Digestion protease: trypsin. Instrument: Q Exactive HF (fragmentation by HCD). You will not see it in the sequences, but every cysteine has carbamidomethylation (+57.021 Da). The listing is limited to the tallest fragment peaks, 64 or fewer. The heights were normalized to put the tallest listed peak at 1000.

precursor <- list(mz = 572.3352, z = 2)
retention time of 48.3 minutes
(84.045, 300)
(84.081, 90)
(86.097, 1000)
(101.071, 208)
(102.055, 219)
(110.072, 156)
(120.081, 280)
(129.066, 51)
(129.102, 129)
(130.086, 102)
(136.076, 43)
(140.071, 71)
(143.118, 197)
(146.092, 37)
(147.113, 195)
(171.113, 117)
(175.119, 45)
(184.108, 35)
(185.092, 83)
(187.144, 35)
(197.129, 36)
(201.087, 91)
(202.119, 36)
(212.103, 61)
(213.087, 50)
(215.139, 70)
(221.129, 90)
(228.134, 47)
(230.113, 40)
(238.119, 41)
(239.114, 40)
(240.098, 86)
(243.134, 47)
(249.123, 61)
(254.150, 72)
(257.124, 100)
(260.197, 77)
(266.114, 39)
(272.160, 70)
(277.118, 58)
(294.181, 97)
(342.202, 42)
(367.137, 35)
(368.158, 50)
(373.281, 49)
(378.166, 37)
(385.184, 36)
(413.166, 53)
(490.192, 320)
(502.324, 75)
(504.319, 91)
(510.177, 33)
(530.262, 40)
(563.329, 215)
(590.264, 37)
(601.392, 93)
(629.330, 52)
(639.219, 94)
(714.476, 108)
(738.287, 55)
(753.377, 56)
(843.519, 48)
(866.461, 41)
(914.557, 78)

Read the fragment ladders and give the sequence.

The precursor has m/z 572.3352 and charge 2+, which gives a neutral mass of 1142.656 Da.

The y-ion series, read from the C-terminus, with a start of 19.018 (water plus a proton):
y1 147.113: +128.095 = K
y2 260.197: +113.084 = L/I
y3 373.281: +113.084 = L/I
y4 502.324: +129.043 = E
y5 601.392: +99.068 = V
y6 714.476: +113.084 = L/I
y7 843.519: +129.043 = E
y8 914.557: +71.038 = A
End of the y ladder to MH+: 229.11 = a gap consistent with Q + T

That gives [gap 229.11]AELVELLK; these steps do not settle the rest. Read L as L or I.

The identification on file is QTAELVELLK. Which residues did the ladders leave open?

229.11: QT, 229.106 by calculation
The whole peptide comes to 1142.655 Da, against 1142.656 measured.

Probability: 99%
Peak labels: y1 +K 147.113, y2 +L 260.197, y3 +L 373.281, y4 +E 502.324, y5 +V 601.392, y6 +L 714.476, y7 +E 843.519, y8 +A 914.557, b2 +QT 230.113, y1-H2O 129.102, y1-NH3 130.086, b2-H2O 212.103, b2-NH3 213.087, b4-NH3 413.166, b7-H2O 753.377, b8-H2O 866.461, a1 101.071, a2 202.119, p-H2O^2+ 563.329, internal-AE 201.087, internal-EL-CO 215.139, internal-EL 243.134, internal-ELV 342.202, Imm-E-H2O 84.045, Imm-K-NH3 84.081, Imm-L/I 86.097, Imm-E 102.055